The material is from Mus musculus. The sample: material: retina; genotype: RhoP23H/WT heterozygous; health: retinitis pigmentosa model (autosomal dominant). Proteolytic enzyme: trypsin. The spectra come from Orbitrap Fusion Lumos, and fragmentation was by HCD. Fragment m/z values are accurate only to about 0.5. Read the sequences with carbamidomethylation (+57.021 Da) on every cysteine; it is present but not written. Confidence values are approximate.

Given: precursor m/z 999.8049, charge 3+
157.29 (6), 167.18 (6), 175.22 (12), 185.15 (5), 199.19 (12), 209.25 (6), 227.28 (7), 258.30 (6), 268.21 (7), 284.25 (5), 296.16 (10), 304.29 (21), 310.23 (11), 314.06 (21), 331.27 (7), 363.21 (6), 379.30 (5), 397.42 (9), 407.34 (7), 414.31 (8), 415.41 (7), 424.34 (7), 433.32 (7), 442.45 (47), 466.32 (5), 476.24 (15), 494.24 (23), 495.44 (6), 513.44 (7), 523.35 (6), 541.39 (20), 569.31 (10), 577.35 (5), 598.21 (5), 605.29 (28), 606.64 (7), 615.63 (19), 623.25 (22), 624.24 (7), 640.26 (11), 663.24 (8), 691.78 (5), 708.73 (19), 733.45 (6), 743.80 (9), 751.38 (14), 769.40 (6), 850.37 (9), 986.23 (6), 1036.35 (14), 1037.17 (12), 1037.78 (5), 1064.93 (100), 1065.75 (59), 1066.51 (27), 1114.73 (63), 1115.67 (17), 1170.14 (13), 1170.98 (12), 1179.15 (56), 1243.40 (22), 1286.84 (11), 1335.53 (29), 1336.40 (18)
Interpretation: EPTPSEQVGPEGSGSAAGESRPILTEEER at M+1 (confidence 45%) or EPTPSEQ[Deamidated]VGPEGSGSAAGESRPILTEEER (confidence 5%)
Either deamidation, or the instrument picked a heavier isotope.
Precursor neutral mass: 2996.393 Da (M+1 peak)
Marked peaks under the best match: 175.22 (y1); 199.19 (a2); 227.28 (b2); 304.29 (y2); 310.23 (b3-H2O); 407.34 (b4-H2O); 433.32 (y3); 494.24 (b5-H2O or y8^2); 615.63 (y10^2); 623.25 (b6-H2O); 624.24 (b6-H2O isotope); 663.24 (y5); 708.73 (y12^2); 743.80 (y13^2 or y22^3); 751.38 (b7-H2O); 769.40 (b7); 850.37 (b8-H2O); 1036.35 (y20^2); 1064.93 (y21^2); 1114.73 (y22^2); 1243.40 (y24^2); 1286.84 (y25^2); 1335.53 (y26^2 or b14-NH3)